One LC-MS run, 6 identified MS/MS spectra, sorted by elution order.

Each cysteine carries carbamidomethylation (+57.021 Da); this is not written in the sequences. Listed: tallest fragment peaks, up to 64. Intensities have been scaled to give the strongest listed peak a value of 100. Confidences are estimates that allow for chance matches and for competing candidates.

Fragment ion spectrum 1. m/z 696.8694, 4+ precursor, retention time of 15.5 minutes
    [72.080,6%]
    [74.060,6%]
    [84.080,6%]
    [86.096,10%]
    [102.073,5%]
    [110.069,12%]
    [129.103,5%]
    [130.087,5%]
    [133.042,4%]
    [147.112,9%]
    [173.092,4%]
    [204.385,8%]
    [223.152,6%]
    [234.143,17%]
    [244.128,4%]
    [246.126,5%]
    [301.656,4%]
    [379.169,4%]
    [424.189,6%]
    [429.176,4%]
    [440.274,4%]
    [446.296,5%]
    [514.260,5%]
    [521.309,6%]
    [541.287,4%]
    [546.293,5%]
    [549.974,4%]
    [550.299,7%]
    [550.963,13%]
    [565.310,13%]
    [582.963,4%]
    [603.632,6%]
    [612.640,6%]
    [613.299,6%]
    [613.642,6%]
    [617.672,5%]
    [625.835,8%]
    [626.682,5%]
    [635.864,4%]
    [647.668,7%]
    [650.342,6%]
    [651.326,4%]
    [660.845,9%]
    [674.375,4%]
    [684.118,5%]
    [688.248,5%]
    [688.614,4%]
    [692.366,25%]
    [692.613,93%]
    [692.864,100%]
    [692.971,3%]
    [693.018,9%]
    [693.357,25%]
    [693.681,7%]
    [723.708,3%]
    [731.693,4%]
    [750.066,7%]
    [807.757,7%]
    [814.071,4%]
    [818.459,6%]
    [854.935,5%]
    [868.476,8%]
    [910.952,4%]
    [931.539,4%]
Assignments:
y13++: 692.864
parent-NH3++++: 692.613
parent-H2O++++: 692.366
y2: 234.143
b16+++: 565.310
immonium H: 110.069
immonium L/I: 86.096
y1: 147.112
y21+++: 750.066
b4: 424.189
y8: 818.459
y1++: 74.060
immonium K-NH3: 84.080
y18+++: 650.342
immonium V: 72.080
y1-NH3: 130.087
y10++: 546.293
y4: 446.296
y1-H2O: 129.103
y9: 931.539
internal AT: 173.092
immonium C(cam): 133.042
internal AAT: 244.128
Peptide matches:
  QGTHITVVSHSRPVGHCLEAATVLSK - 90%
Mods: only the fixed ones | Molecular formula: C119H198N38O37S | Explained intensity: 59% | Observed mass: 2783.448 Da

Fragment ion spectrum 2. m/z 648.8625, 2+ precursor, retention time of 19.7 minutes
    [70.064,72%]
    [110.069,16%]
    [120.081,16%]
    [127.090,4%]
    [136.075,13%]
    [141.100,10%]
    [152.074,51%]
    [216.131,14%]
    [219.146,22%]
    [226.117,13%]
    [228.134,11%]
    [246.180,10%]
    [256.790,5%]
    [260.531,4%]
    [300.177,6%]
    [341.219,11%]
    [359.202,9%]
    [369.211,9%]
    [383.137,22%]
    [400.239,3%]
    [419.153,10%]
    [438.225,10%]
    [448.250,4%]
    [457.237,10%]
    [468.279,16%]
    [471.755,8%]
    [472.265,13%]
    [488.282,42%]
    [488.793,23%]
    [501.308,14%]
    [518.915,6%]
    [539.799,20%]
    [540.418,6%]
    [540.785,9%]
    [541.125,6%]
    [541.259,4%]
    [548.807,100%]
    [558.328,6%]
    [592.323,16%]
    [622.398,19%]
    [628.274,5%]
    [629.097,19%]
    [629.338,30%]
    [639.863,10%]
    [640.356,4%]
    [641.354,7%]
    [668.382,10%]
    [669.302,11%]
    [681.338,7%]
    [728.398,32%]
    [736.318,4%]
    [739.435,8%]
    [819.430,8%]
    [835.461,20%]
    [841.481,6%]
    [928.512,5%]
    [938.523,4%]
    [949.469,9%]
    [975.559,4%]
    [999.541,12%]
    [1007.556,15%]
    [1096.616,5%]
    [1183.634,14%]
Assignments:
y11++: 548.807
immonium P: 70.064
y7: 728.398
y6: 629.338
y11-H2O++: 539.799
internal PASLV: 468.279
y12++: 592.323
b11-H2O: 1007.556
y12: 1183.634
y10: 999.541
a4: 341.219
parent-H2O++: 639.863
b5-H2O: 438.225
b7: 668.382
y3: 359.202
b4: 369.211
b8: 739.435
y8: 841.481
y9: 928.512
y11: 1096.616
y5-NH3: 541.259
b10: 938.523
parent-NH3++: 640.356
Peptide matches:
  ISPASLVAQASPR - 99%
Mods: none | Molecular formula: C56H97N17O18 | Explained intensity: 46% | Protein: Sperm microtubule associated protein 2 (SPMAP2, A0A9L0SD37) | Position in protein: 374-386 | Observed mass: 1295.710 Da

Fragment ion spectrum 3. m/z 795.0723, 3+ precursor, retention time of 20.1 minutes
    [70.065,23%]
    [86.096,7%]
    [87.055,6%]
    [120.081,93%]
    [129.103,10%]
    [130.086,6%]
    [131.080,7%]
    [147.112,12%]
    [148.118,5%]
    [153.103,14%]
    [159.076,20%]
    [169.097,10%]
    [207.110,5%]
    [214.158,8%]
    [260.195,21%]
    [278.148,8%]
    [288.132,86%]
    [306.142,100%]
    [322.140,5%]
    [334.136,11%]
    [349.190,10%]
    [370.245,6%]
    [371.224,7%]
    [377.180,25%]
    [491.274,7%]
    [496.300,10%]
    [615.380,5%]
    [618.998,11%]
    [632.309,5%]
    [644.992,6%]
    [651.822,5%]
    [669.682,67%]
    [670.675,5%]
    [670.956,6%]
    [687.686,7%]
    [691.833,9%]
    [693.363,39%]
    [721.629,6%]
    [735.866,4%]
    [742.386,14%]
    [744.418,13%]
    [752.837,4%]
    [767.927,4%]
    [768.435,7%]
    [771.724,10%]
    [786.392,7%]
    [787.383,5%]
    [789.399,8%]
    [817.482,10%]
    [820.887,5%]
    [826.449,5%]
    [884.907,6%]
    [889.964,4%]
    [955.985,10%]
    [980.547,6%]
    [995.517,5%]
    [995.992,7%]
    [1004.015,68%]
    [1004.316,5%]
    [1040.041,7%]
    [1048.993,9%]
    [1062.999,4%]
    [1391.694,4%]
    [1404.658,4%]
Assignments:
b3: 306.142
immonium F: 120.081
b3-H2O: 288.132
y17++: 1004.015
b4: 377.180
immonium P: 70.065
y2: 260.195
b2: 159.076
y6: 744.418
y1: 147.112
y1-H2O: 129.103
internal AP: 169.097
a3: 278.148
parent-NH3+++: 789.399
a2: 131.080
y3-NH3: 371.224
immonium L/I: 86.096
y13++ isotope: 768.435
y8: 980.547
y3-H2O: 370.245
b16++: 884.907
y1-NH3: 130.086
immonium N: 87.055
y5: 615.380
y13++: 767.927
y15++: 889.964
Peptide matches:
  ASFAPMEDKLNQAHVEVQQLK - 99%
Mods: none | Molecular formula: C104H167N29O33S | Explained intensity: 61% | Protein: Outer dense fiber protein 2 (ODF2, A0A3Q2H439) | Position in protein: 596-616 | Observed mass: 2382.195 Da

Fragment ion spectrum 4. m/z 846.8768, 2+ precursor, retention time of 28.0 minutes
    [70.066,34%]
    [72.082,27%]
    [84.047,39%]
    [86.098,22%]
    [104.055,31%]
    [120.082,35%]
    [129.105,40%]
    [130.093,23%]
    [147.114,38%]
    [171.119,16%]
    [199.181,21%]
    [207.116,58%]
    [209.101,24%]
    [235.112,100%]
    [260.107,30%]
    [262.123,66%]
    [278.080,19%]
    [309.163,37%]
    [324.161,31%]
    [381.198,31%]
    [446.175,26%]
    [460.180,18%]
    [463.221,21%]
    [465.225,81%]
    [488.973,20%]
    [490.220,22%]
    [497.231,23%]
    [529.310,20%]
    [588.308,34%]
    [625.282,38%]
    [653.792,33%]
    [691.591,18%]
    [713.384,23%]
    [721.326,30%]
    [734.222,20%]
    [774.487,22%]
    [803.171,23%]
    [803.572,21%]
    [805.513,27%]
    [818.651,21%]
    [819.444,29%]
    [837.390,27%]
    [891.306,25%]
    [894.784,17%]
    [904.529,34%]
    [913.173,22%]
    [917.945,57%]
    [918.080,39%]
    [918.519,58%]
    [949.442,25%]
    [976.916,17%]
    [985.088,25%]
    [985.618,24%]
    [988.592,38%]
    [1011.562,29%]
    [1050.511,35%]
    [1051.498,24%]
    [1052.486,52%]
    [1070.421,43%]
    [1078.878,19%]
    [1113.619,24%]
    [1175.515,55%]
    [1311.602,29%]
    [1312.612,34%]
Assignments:
b2: 235.112
a2: 207.116
b5-H2O: 625.282
y1: 147.114
immonium F: 120.082
y11 isotope: 1312.612
immonium M: 104.055
y6: 721.326
y11: 1311.602
y8: 949.442
immonium L/I: 86.098
Peptide matches:
  SFFNFTDLEDMQAK - 90%
Mods: none | Molecular formula: C76H109N17O25S | Explained intensity: 22% | Protein: Serpin domain-containing protein (LOC100051301, A0A5F5PZN6) | Position in protein: 216-229 | Observed mass: 1691.739 Da

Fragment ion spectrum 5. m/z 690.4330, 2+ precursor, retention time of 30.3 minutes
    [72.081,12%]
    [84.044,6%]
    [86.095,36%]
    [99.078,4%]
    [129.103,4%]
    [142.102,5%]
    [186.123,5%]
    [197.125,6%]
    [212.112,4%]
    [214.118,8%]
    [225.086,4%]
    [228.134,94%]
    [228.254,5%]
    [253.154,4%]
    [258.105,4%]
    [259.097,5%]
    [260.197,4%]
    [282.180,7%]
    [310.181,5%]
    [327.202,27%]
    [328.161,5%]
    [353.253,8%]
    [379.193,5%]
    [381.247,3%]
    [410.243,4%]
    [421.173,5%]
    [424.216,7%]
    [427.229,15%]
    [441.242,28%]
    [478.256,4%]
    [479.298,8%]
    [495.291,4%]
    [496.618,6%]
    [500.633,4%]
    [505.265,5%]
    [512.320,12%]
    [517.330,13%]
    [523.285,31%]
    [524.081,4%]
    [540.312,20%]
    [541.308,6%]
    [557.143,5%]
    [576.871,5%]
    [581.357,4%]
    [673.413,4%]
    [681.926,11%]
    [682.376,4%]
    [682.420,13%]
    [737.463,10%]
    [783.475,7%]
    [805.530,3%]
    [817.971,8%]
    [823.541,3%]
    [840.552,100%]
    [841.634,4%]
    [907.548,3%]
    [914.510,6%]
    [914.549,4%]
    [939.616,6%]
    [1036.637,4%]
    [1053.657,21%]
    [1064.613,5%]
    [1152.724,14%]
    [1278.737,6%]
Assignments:
y8: 840.552
b2: 228.134
immonium L/I: 86.095
b5-NH3: 523.285
b4: 441.242
b3: 327.202
y10: 1053.657
b5: 540.312
internal NVNV: 427.229
y11: 1152.724
y5: 517.330
a5: 512.320
immonium V: 72.081
parent-NH3++: 681.926
internal NV: 214.118
b4-NH3: 424.216
y9: 939.616
b3-NH3: 310.181
internal NV-CO: 186.123
internal NVN: 328.161
y11++: 576.871
y1-H2O: 129.103
y10-NH3: 1036.637
y2: 260.197
internal PLIG: 381.247
y8-NH3: 823.541
Peptide matches:
  LNVNVPLIGSLLK - 99%
Mods: none | Molecular formula: C64H114N16O17 | Explained intensity: 71% | Protein: BPI fold-containing family A member 1 (LOC100068890, F7AX88) | Position in protein: 156-168 | Observed mass: 1378.851 Da

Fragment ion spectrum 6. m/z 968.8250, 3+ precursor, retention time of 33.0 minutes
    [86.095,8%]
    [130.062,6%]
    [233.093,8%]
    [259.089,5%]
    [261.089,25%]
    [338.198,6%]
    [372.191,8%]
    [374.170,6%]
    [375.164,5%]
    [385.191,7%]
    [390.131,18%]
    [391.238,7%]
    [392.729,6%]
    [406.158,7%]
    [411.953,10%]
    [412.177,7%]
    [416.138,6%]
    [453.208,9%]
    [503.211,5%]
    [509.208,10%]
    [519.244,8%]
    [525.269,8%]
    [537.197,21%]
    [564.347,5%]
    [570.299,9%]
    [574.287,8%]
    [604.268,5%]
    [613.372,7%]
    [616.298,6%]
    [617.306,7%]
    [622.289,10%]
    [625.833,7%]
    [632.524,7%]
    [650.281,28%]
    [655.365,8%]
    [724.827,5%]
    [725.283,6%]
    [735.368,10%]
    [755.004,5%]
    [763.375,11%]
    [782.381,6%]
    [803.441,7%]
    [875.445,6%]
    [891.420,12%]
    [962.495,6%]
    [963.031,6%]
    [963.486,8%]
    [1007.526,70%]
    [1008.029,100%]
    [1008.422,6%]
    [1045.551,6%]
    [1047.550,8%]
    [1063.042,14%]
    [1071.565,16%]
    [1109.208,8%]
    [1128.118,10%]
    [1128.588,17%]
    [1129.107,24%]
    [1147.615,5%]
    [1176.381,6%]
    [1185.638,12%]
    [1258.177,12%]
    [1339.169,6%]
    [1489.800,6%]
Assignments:
y17++ isotope: 1008.029
y17++: 1007.526
b5: 650.281
b2: 261.089
b4: 537.197
b3: 390.131
y9-H2O: 1128.588
y18++: 1071.565
y18-NH3++: 1063.042
b7: 891.420
y21++: 1258.177
b6: 763.375
a6: 735.368
a5: 622.289
internal EEFL: 519.244
immonium L/I: 86.095
a2: 233.093
internal EEF: 406.158
internal QPGE: 412.177
y8: 1045.551
y12: 1489.800
y6-H2O++: 392.729
y4: 564.347
internal EE: 259.089
Peptide matches:
  MEEFLLQPGEQILMVTGWHTLYLR - 90%
Mods: none | Molecular formula: C134H206N32O36S2 | Explained intensity: 59% | Protein: Jacalin-type lectin domain-containing protein (A0A3Q2GSZ5) | Position in protein: 212-235 | Observed mass: 2903.453 Da

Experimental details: Organism: Equus caballus. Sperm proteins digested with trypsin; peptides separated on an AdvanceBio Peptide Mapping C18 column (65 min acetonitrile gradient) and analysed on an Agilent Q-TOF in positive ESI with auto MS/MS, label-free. Experimental condition: material: spermatozoa; method: reversed-phase UHPLC, positive ESI, Q-TOF, auto MS/MS, label-free. The proteins had been digested by trypsin. Fragmentation type: CID.